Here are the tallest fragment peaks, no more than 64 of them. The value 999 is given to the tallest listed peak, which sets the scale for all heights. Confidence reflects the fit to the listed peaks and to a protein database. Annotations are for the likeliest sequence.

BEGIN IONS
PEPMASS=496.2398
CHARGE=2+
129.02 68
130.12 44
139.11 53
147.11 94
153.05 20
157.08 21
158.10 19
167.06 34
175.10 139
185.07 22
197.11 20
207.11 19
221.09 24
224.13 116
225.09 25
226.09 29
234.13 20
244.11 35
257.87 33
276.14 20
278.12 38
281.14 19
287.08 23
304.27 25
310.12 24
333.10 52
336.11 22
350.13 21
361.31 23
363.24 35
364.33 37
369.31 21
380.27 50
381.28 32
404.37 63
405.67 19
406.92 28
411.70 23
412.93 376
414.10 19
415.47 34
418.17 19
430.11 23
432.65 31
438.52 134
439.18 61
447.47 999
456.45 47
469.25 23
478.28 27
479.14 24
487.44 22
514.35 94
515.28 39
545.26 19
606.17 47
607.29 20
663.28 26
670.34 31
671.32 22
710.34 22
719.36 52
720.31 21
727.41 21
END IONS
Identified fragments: y1 at 175.10; y4 at 514.35; y6 at 727.41; y7^2+ at 412.93; b4 at 478.28; y1-18 at 157.08; b2-98 at 167.06; b3-98 at 224.13; b4-98 at 380.27; b7-98 at 719.36; precursor-98^2+ at 447.47; y4 iso1 at 515.28; b7-98 iso1 at 720.31
Suggested sequence: S(+79.97)PGRPLER (secure)
PTMs: phosphorylation on S1
Formula: C38H67N14O15P
Explained intensity: 54%
Backbone bonds with an ion: 4 of 7
Neutral mass: 990.465 Da

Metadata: Material from Mus musculus was analysed. Note that the instrument was Orbitrap Fusion Lumos. Fragment m/z values are accurate only to about 0.5.